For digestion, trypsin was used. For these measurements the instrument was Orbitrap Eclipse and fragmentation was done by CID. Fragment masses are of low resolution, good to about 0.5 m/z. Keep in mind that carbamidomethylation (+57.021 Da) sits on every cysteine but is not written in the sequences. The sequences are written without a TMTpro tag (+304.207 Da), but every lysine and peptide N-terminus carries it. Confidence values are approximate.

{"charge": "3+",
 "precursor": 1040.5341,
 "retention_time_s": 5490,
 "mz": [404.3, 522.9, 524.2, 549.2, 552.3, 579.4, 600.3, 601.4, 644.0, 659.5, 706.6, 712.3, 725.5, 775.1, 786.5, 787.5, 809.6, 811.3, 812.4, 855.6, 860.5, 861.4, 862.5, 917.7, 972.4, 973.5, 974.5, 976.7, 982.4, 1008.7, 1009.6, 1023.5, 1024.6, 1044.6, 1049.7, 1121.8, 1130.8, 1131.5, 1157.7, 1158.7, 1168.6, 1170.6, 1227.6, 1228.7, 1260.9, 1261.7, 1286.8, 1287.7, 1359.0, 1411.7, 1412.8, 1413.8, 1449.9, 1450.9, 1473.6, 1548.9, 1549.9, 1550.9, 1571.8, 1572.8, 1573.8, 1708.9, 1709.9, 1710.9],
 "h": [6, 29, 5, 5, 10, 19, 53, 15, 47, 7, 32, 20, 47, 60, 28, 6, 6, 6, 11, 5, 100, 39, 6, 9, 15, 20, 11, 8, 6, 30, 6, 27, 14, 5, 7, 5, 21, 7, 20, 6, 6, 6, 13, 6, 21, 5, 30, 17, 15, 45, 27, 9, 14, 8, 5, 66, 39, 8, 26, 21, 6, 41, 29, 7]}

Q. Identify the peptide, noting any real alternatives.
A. LLQEGQALEYVCPSGFYPYPVQTR
ID confidence: 0.99

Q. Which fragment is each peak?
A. 404.3 = y3 | 522.9 = b7^2+ | 579.4 = b8^2+ | 600.3 = y5 | 601.4 = y5 isotope | 644.0 = b9^2+ | 659.5 = b3 | 706.6 = y12^2+ | 725.5 = b10^2+ | 775.1 = b11^2+ | 786.5 = y13^2+ | 860.5 = y7 | 861.4 = y7 isotope | 917.7 = y15^2+ | 973.5 = b6 | 974.5 = b6 isotope | 1023.5 = y8 | 1024.6 = y8 isotope | 1044.6 = b7 | 1121.8 = b17-18^2+ | 1130.8 = b17^2+ | 1157.7 = b8 | 1158.7 = b8 isotope | 1227.6 = y10 | 1228.7 = y10 isotope | 1260.9 = b19^2+ | 1286.8 = b9 | 1287.7 = b9 isotope | 1359.0 = b21^2+ | 1411.7 = y12 | 1412.8 = y12 isotope | 1449.9 = b10 | 1450.9 = b10 isotope | 1548.9 = b11 | 1549.9 = b11 isotope | 1571.8 = y13 | 1572.8 = y13 isotope | 1708.9 = b12 | 1709.9 = b12 isotope

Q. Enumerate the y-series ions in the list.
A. y3, y5, y7, y8, y10, y12, y13 and y15.

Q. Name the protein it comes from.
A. Complement factor B (CFB, P00751), residues 51 to 74.